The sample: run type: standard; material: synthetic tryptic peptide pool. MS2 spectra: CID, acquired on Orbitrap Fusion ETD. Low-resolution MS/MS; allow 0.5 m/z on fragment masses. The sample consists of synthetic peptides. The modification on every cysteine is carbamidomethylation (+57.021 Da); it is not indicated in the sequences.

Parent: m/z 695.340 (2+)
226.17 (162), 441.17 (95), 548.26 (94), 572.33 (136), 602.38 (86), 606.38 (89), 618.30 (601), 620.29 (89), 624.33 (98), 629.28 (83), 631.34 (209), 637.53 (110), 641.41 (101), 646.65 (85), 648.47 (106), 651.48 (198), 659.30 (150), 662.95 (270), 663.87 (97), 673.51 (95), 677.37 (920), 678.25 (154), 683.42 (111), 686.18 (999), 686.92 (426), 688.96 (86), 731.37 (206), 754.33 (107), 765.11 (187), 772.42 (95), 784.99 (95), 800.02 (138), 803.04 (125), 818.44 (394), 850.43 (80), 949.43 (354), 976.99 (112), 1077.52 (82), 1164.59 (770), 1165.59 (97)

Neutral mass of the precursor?
Taking the proton mass 1.00728 off the m/z and then multiplying by 2 gives 1388.665 Da.

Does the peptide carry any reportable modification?
No, nothing to report.

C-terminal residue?
K (lysine).

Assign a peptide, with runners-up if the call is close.
PQSQMSLPASSEK (secure, 99%)

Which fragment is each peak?
686.18 is precursor-H2O++; 1164.59 is y11; 618.30 is y6; 818.44 is y8; 949.43 is y9; 631.34 is a6; 731.37 is y7; 226.17 is b2; 659.30 is b6; 572.33 is b5; 754.33 is b7-H2O; 1165.59 is y11 isotope; 441.17 is b4; 772.42 is b7; 1077.52 is y10

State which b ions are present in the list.
b2, b4, b5, b6 and b7.

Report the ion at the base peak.
The peak at m/z 686.18 comes from precursor-H2O++, that is, the whole peptide after loss of water.